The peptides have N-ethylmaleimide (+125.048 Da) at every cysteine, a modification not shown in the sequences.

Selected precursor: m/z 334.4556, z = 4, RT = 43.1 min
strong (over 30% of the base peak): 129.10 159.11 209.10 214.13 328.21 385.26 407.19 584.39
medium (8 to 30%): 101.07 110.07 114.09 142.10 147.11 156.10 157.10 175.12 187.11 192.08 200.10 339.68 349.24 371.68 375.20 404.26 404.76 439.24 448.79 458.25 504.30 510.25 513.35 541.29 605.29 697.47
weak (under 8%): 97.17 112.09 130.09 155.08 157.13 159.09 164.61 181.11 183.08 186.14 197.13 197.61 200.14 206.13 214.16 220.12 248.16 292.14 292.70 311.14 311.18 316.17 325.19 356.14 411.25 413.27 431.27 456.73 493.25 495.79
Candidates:
1. RGPQAQIAKPIR - 99%
Calculated mass: 1333.7943 Da
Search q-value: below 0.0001
Protein match: Kinesin heavy chain (Khc, P17210)
Protein positions: 936-947
Residues whose order the peaks leave open: R1-G2, P10-I11
Fragment assignments:
* 175.12 = y1+ +R
* 385.26 = y3+ +PI
* 513.35 = y4+ +K
* 584.39 = y5+ +A
* 292.70 = y5++
* 697.47 = y6+ +I
* 349.24 = y6++
* 413.27 = y7++ +Q
* 448.79 = y8++ +A
* 214.13 = b2+ +RG
* 311.18 = b3+ +P
* 156.10 = b3++
* 439.24 = b4+ +Q
* 220.12 = b4++
* 404.76 = y7-NH3++
* 504.30 = y9-NH3++
* 493.25 = b5-NH3+
* 186.14 = a2+
* 411.25 = a4+
* 101.07 = immonium Q
* 112.09 = immonium R-NH3

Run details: Sample origin: Drosophila melanogaster. Sample details: strain: S2R+; material: cells; genotype: control knockdown (lacZ dsRNA). The proteins had been digested by trypsin. Spectra were recorded on Q Exactive Plus using HCD fragmentation.